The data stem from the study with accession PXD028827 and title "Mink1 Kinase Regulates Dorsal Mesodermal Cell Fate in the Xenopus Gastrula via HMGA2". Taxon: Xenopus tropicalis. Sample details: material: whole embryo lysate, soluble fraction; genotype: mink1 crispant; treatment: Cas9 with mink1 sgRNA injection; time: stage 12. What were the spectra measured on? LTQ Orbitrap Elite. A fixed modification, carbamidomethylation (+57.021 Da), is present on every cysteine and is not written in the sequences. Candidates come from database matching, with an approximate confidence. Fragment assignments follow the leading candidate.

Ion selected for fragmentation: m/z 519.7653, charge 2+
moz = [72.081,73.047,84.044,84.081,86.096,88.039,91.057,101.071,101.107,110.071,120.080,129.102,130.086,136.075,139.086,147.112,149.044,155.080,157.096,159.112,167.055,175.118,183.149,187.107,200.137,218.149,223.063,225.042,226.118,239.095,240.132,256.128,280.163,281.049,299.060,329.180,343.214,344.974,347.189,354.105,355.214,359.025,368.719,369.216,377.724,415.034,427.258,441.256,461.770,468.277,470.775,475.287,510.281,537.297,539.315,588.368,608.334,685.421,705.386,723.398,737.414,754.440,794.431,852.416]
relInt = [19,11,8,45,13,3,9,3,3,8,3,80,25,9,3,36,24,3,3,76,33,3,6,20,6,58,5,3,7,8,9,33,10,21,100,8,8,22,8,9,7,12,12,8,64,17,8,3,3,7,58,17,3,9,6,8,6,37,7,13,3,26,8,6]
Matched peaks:
ion	m/z
y_1 +K	147.11
y_2 +A	218.15
y_3 +E	347.19
y_4 +K	475.29
y_5 +I	588.37
y_6 +P	685.42
y_6 2+	343.21
y_7 +S(+79.97)	852.42
b_2 +SV	187.11
b_3 +S(+79.97)	354.11
y_1-H2O	129.10
y_1-NH3	130.09
y_2-H2O	200.14
y_3-H2O	329.18
y_7-H3PO4	754.44
y_7-H3PO4 2+	377.72
y_8-H3PO4 2+	427.26
b_3-H3PO4	256.13
b_7-H3PO4	723.40
b_8-H3PO4	794.43
a_2	159.11
precursor-H3PO4 2+	470.78
PIKE internal	468.28
PIKEA internal	539.32
imm V	72.08
imm E-H2O	84.04
imm K-NH3	84.08
imm L/I	86.10
imm K	101.11
Likeliest peptide: SVS(+79.97)PIKEAK (near certain, 99%)
Modifications: phosphorylation on S3 | Error: +0.2 ppm | Order not shown by the fragments: S1-V2